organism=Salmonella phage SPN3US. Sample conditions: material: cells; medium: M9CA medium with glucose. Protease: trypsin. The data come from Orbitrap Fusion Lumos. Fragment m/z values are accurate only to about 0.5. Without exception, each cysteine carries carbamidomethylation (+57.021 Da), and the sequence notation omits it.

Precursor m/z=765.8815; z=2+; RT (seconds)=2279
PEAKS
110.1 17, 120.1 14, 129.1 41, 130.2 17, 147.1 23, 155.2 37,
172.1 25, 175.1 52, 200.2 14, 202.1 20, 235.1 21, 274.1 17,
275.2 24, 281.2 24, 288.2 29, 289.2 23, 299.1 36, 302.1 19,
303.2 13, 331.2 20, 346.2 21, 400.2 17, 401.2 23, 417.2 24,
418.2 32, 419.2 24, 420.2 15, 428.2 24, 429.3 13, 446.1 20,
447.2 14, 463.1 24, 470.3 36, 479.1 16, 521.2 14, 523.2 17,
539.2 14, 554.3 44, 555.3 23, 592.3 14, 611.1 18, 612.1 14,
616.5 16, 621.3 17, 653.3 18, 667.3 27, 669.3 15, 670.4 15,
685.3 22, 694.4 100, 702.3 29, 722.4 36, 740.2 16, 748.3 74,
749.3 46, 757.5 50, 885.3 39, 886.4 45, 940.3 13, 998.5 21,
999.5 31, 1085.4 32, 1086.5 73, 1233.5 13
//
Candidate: SGPGFSLSEDHAAKK
Reliability: 99%
Close rivals: -
Mods: none
Monoisotopic mass: 1529.7474 Da
Mass error: +0.7 ppm
Share of listed intensity explained: 32%
Protein: Uncharacterized protein (SPN3US_0074, G5DEG7)
Protein positions: 117-131
Measured neutral mass: 1529.748 Da
Stretches of unproven order: P3-G4, S8-E9
Fragment matches: 147.1 [y1]; 275.2 [y2]; 346.2 [y3]; 417.2 [y4]; 554.3 [y5]; 669.3 [y6]; 885.3 [y8]; 998.5 [y9]; 1085.4 [y10]; 694.4 [y13++]; 722.4 [y14++]; 299.1 [b4]; 446.1 [b5]; 129.1 [y1-H2O]; 428.2 [b5-H2O]; 400.2 [y4-NH3 or y7++]; 110.1 [imm. H]; 120.1 [imm. F]